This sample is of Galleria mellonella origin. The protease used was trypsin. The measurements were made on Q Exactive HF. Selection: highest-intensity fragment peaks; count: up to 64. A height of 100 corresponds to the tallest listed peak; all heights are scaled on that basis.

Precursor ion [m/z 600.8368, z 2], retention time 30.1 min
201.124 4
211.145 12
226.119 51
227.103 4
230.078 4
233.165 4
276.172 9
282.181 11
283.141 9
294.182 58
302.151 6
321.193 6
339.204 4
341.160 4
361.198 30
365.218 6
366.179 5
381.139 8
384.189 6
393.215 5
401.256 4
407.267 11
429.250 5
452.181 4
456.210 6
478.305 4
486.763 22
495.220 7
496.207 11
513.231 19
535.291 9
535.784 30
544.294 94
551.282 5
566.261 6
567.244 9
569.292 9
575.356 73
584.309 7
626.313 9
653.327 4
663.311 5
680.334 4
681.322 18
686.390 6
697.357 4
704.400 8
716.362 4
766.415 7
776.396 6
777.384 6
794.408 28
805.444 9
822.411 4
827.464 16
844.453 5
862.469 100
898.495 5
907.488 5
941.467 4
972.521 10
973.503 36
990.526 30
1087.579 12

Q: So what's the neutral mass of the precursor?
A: 1199.659 Da = 2 × (m/z − 1.00728).

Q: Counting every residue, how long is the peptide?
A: 11 residues long.

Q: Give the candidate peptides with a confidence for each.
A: IPQGTEPAIFK - 99%

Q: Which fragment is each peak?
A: 211.145 [b2], 226.119 [internal PQ], 227.103 [internal EP], 276.172 [y2-H2O], 282.181 [internal PAI], 283.141 [internal PQG], 294.182 [y2], 321.193 [b3-H2O], 339.204 [b3], 384.189 [internal PQGT], 407.267 [y3], 429.250 [internal PAIF], 478.305 [y4], 486.763 [y9-H2O^2+], 513.231 [internal PQGTE], 535.291 [y10-H2O^2+], 535.784 [y10-NH3^2+], 544.294 [y10^2+], 575.356 [y5], 626.313 [b6], 686.390 [y6-H2O], 704.400 [y6], 766.415 [a8], 776.396 [b8-H2O], 777.384 [b8-NH3], 794.408 [b8], 805.444 [y7], 844.453 [y8-H2O], 862.469 [y8], 907.488 [b9], 972.521 [y9-H2O], 973.503 [y9-NH3], 990.526 [y9], 1087.579 [y10]

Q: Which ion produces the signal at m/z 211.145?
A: m/z 211.145: b2, the first 2 residues (IP), charge 1+.

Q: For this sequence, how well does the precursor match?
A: That is an error of +3.3 ppm, since the calculated m/z is 600.8348.

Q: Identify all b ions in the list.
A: b2, b3, b6, b8 and b9.